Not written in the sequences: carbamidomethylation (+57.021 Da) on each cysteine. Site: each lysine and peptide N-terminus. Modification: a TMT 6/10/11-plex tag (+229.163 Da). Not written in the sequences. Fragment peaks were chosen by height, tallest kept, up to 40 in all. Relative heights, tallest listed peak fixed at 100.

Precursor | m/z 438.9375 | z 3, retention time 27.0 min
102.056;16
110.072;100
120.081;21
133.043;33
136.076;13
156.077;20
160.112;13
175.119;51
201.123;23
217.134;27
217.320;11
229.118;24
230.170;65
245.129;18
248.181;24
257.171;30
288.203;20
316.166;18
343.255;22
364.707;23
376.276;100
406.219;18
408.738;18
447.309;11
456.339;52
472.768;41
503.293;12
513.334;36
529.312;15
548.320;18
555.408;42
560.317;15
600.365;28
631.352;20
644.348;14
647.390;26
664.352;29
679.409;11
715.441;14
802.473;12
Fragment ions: y1 +K at 376.28, y2 +H at 513.33, y2 2+ at 257.17, y3 +S at 600.37, b1 +L at 343.26, b2 +L at 456.34, b3 +V at 555.41, b4 +C at 715.44, b5 +S at 802.47, H immonium at 110.07, C(cam) immonium at 133.04, tag ion at 230.17
Likeliest peptide: LLVCSHK (very strong, 99%)
Modifications: only the fixed ones
Formula: C53[13C]8H105N13[15N]2O14S
Precursor mass error: +0.9 ppm
Share of listed intensity explained: 48%
Backbone bonds with an ion: 6 of 6
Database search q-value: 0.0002
Protein: NFX1-type zinc finger-containing protein 1 (Znfx1, Q7TP99)
Protein positions: 1571-1577
Species: Rattus norvegicus
Observed mass: 1313.791 Da
Order not shown by the fragments: none

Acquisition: The sample was sourced from Rattus norvegicus. The sample: material: adenohypophysis; multiplexed conditions: negative control and GnRH (gonadorelin) treated. The protein sample was treated with trypsin for digestion. Setup: Q Exactive HF, HCD.